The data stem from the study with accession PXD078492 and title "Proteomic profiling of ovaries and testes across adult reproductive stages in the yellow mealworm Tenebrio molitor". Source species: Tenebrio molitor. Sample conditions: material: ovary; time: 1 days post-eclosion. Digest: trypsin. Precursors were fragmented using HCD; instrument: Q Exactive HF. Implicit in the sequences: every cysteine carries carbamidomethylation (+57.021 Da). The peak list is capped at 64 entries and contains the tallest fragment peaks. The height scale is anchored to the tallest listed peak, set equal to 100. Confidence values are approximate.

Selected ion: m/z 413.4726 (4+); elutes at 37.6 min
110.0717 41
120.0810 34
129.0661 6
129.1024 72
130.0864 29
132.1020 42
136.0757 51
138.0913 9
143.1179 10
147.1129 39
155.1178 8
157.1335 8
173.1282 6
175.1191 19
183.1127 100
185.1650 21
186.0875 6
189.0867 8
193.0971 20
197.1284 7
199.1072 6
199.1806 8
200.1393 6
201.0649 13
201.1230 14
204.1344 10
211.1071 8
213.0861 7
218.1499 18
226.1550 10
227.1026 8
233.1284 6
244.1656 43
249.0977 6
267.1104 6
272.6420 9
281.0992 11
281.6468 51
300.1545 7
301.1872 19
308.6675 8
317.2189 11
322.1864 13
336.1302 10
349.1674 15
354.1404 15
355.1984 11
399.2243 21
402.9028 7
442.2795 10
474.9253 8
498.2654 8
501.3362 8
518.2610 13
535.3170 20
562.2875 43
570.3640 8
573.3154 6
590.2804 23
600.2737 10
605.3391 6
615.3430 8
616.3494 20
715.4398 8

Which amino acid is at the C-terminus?
That is lysine (K).

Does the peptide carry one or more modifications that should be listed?
Negative.

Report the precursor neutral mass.
1649.861 Da, the result of (m/z minus 1.00728) times 4.

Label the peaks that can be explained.
- y1, 147.1129
- y2, 218.1499
- y3, 317.2189
- y5, 501.3362
- y7, 715.4398
- y10(2+), 535.3170
- y11(3+), 402.9028
- y13(3+), 474.9253
- b9(2+), 518.2610
- y1-H2O, 129.1024
- y1-NH3, 130.0864
- y2-H2O, 200.1393
- b2-H2O, 211.1071
- a2, 201.1230
- int(DAL), 300.1545
- int(SEH-H2O), 336.1302
- int(SEH), 354.1404
- int(PEK), 355.1984
- int(VDAL), 399.2243
- Imm-H, 110.0717

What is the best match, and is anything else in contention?
EVSEHPEKVDALVAK [99%]

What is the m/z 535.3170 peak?
That peak, m/z 535.3170, is y10(2+): the last 10 residues (PEKVDALVAK), charge 2+.

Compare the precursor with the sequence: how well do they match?
The m/z should be 413.4729 in theory, so the error is -0.7 ppm.